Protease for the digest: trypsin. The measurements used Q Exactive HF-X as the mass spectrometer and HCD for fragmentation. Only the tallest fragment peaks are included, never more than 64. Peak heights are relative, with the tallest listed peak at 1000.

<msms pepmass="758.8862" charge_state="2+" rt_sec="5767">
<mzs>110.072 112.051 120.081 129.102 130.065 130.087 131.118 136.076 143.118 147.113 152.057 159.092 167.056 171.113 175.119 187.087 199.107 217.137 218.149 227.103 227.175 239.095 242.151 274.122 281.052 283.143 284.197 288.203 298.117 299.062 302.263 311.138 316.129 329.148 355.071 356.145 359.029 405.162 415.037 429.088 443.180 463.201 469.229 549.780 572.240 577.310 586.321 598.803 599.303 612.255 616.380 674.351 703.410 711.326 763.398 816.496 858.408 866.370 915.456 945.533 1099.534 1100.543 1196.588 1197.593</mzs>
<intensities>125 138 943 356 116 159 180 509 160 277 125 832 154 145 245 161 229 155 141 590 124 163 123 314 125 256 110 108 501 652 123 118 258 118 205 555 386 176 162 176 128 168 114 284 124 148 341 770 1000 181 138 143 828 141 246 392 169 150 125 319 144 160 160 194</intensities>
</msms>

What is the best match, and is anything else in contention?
{"[Gln->pyro-Glu]-QFSPEEISSQILR": "near certain, 99%"}

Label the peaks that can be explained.
ion	m/z
y_1+	175.119
y_2+	288.203
y_5+	616.380
y_6+	703.410
y_7+	816.496
y_8+	945.533
y_10++	586.321
b_5+	572.240
y_10-H2O++	577.310
int PEE	356.145
int SPEE	443.180
int PEEI	469.229
imm. F	120.081

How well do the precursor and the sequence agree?
Error +0.6 ppm vs. calculated m/z 758.8857.

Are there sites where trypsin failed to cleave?
None were missed.